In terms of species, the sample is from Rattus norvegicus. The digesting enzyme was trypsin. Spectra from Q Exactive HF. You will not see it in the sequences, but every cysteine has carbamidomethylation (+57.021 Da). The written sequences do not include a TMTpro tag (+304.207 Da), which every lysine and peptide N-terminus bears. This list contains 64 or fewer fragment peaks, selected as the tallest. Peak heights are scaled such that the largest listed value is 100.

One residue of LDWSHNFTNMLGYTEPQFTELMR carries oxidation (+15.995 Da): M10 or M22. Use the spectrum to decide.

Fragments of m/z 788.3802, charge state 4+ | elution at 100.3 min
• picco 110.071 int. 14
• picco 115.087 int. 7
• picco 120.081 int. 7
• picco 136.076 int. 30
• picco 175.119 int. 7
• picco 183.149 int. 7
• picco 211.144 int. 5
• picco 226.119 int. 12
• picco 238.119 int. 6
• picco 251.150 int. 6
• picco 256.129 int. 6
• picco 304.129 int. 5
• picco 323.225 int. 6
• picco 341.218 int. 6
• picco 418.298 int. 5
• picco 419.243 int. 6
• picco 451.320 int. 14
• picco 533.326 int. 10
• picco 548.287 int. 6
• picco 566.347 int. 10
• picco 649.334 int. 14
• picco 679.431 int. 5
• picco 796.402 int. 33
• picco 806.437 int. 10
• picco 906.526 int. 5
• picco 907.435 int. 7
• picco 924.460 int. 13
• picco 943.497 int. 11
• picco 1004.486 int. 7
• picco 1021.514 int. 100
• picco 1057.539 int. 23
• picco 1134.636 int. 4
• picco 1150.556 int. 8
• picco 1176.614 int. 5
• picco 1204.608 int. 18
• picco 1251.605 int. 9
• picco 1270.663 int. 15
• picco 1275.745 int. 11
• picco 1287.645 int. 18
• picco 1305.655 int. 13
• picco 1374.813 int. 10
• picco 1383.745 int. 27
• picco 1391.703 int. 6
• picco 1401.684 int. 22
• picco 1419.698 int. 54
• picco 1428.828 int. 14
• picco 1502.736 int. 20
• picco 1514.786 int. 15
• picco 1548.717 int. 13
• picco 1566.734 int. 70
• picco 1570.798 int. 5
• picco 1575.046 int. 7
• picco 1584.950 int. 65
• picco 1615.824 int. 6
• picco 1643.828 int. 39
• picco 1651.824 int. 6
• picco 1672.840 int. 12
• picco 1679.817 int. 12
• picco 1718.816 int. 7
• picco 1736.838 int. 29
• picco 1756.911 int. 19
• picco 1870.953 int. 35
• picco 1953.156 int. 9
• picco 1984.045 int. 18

The modification sits at M10, so the peptide is LDWSHNFTNM(ox)LGYTEPQFTELMR. What is seen for y6 at 796.402, y8 at 1021.514 and b10 at 1566.734 fits M10 and does not fit M22.

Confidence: 99%
Interpreted peaks: imm H 110.071, imm F 120.081, imm Y 136.076, y1 175.119, internal PQ 226.119, b1 418.298, y3 419.243, b2 533.326, y4 548.287, y5 649.334, y6 796.402, b4 806.437, y7-NH3 907.435, y7 924.460, b5 943.497, y8-NH3 1004.486, y8 1021.514, b6 1057.539, y9 1150.556, a7 1176.614, b7 1204.608, y10 1251.605, b8-H2O 1287.645, b8 1305.655, a9 1391.703, b9-H2O 1401.684, b9 1419.698, b10-CH4SO 1502.736, b10-H2O 1548.717, b10 1566.734, b11-CH4SO 1615.824, a11 1651.824, b12-CH4SO 1672.840, b11 1679.817, b12-H2O 1718.816, b12 1736.838